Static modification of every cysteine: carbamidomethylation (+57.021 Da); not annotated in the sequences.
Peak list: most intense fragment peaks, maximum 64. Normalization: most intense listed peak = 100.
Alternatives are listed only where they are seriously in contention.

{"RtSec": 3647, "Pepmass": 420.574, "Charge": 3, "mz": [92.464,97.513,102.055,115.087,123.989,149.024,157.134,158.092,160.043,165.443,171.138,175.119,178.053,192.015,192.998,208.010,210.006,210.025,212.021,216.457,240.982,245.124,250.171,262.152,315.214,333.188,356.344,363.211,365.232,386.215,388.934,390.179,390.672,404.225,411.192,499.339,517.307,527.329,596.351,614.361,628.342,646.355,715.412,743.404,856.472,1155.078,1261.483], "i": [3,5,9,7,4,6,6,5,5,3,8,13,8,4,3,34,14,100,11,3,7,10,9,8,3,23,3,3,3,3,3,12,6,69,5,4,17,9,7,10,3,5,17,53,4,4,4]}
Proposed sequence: ALRSVSEIAASR (secure)
Theoretical neutral mass: 1258.6993 Da
Observed mass: 1258.700 Da
Order not fixed by the main ion series: A1-V5
Peak assignments:
* 404.23 = y(4)
* 743.40 = b(7)
* 333.19 = y(3)
* 715.41 = a(7)
* 517.31 = y(5)
* 175.12 = y(1)
* 245.12 = y(2)-NH3
* 614.36 = b(6)
* 527.33 = b(5)
* 102.06 = imm E
* 262.15 = y(2)
* 596.35 = b(6)-H2O
* 157.13 = a(2)
* 158.09 = y(1)-NH3
* 646.36 = y(6)
* 628.34 = y(6)-H2O
* 386.22 = y(4)-H2O

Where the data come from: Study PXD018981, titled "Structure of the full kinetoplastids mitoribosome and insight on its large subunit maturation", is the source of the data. The study's record names Leishmania tarentolae and Trypanosoma cruzi cruzi. The enzyme used for digestion was trypsin. These spectra were measured on Q Exactive.